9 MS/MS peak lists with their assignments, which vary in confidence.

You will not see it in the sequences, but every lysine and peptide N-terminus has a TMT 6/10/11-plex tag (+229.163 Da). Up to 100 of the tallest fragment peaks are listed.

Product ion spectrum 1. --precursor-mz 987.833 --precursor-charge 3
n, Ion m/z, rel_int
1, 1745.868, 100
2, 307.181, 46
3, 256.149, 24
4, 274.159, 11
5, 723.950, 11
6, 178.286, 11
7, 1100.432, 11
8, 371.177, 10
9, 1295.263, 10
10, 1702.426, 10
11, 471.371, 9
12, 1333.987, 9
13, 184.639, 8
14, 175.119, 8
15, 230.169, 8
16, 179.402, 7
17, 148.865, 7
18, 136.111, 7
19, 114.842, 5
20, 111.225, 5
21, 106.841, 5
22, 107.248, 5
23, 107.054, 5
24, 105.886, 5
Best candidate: none found

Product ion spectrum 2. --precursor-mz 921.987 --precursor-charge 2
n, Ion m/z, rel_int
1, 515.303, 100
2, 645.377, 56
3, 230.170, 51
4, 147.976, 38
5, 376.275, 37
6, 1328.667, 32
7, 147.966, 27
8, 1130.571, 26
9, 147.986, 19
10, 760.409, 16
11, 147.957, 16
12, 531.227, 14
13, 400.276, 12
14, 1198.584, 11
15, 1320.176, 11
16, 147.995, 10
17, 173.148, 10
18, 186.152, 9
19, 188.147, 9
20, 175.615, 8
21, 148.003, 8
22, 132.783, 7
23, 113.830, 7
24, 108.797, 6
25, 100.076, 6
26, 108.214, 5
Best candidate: GLDPTPSWDGPDK [strong, 95%]
Peak identities: 515.303 b3, 645.377 y4, 230.170 cleaved tag, 376.275 y1, 1328.667 y10, 1130.571 y8, 760.409 y5, 400.276 b2, 1198.584 b9

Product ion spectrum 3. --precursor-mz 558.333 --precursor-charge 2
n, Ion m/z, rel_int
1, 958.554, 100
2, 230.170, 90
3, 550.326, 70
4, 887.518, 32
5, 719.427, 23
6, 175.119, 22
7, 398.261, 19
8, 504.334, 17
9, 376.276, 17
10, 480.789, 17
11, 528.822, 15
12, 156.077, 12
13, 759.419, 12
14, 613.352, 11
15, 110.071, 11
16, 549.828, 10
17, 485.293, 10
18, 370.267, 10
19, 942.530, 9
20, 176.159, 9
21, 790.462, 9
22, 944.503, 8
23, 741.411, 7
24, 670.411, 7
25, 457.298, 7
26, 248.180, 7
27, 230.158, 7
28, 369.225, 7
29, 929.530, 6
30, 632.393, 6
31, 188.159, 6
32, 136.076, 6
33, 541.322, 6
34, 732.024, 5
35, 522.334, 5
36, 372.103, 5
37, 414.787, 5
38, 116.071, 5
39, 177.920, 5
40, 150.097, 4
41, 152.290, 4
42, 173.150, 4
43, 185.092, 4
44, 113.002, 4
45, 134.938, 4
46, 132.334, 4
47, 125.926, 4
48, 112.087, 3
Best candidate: unidentified

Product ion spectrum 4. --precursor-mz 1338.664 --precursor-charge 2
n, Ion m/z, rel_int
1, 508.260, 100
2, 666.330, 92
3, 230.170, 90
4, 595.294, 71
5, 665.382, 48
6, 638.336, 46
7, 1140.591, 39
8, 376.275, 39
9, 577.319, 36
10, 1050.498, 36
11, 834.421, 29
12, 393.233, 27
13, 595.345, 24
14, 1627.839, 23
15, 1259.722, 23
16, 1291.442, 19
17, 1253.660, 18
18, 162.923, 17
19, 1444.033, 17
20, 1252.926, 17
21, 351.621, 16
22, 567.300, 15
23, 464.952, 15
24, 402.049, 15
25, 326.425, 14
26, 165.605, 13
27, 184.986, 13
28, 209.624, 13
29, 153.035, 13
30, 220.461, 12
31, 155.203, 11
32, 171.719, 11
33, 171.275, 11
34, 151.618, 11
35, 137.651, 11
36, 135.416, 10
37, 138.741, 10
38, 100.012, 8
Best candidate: no confident match

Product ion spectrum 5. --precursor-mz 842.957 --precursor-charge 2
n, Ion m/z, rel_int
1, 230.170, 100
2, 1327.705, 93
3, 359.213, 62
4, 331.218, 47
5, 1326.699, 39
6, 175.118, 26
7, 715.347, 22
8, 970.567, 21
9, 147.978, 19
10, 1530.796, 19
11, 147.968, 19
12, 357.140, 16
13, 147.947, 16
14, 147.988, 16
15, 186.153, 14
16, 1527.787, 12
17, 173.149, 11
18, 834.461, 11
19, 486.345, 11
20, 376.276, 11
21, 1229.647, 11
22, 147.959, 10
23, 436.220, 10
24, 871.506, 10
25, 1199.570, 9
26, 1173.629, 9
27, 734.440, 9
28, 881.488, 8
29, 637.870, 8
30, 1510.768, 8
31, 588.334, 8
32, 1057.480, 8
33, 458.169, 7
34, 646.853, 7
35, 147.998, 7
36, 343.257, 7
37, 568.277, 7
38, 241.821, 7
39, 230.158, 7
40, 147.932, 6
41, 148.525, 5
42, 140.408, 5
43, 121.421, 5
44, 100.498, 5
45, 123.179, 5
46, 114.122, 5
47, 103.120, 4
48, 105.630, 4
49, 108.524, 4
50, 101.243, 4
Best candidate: EPGSDVGAAGELVVR [strong, 90%]
Peak identities: 230.170 cleaved tag, 359.213 b1, 331.218 a1, 1326.699 y14, 175.118 y1, 715.347 b5, 970.567 y10, 357.140 internal PGSD, 486.345 y4, 1229.647 y13, 871.506 y9, 1199.570 b11

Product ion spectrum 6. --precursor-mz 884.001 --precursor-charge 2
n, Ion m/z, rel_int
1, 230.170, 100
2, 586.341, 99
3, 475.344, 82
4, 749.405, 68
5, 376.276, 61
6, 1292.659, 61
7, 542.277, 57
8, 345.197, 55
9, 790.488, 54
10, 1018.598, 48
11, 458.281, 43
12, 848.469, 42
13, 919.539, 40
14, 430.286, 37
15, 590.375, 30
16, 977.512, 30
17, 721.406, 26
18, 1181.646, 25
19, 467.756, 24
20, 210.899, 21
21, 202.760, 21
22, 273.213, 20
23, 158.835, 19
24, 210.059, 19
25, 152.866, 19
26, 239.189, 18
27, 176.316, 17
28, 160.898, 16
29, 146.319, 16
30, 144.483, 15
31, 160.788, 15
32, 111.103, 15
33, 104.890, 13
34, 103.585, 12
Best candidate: unassigned

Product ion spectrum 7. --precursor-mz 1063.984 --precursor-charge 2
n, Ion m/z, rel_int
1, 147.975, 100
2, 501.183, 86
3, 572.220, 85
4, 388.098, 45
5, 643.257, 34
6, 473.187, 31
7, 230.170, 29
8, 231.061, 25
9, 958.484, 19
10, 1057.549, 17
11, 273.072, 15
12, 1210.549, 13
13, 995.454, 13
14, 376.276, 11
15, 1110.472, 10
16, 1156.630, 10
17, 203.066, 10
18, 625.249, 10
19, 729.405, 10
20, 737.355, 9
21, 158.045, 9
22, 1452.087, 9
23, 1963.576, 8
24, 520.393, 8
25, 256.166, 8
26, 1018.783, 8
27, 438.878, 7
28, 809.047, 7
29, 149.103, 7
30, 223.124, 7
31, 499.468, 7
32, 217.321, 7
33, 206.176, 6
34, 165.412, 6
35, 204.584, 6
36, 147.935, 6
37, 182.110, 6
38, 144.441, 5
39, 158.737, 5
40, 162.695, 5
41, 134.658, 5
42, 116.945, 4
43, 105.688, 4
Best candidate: no peptide assigned

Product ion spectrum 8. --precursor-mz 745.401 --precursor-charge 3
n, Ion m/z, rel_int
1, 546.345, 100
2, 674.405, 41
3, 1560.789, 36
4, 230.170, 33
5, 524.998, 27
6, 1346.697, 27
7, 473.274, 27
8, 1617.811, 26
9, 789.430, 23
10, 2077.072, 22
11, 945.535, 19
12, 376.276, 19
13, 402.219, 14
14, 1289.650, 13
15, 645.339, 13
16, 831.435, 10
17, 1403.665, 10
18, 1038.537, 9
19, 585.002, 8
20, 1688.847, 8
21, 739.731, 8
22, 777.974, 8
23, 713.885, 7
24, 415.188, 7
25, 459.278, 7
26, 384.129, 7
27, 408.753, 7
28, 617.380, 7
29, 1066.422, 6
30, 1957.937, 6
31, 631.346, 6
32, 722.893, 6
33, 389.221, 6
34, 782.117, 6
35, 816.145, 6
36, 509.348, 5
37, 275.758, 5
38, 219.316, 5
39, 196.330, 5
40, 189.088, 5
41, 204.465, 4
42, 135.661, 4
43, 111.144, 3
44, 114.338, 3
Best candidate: no reliable match

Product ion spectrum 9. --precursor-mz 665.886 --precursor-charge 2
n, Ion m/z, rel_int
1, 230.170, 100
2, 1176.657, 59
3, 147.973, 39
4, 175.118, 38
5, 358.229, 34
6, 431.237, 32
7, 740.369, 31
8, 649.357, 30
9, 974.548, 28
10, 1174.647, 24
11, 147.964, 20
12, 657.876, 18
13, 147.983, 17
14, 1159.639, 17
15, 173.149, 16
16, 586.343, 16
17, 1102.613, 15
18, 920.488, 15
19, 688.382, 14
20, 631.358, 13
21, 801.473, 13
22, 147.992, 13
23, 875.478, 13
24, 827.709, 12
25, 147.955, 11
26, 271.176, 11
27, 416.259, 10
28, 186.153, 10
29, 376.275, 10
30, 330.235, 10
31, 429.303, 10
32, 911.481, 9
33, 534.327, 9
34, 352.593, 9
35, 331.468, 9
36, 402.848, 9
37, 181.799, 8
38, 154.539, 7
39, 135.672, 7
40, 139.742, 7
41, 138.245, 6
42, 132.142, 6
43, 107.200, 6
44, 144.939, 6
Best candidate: QVSSGINQIR [strong, 85%]; alternatively another sequence or form [very weak, 15%]
Peak identities: 230.170 cleaved tag, 175.118 y1, 358.229 b1, 688.382 b5, 631.358 b4, 801.473 b6, 271.176 y2-NH3, 416.259 y3, 330.235 a1, 429.303 a2

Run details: Source species: Canis lupus familiaris. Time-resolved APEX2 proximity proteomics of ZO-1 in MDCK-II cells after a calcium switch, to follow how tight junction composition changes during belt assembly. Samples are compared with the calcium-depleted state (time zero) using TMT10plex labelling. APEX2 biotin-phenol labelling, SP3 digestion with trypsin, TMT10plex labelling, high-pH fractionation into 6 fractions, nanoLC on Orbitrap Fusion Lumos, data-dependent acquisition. The enzyme used for digestion was trypsin. Recorded on Orbitrap Fusion Lumos.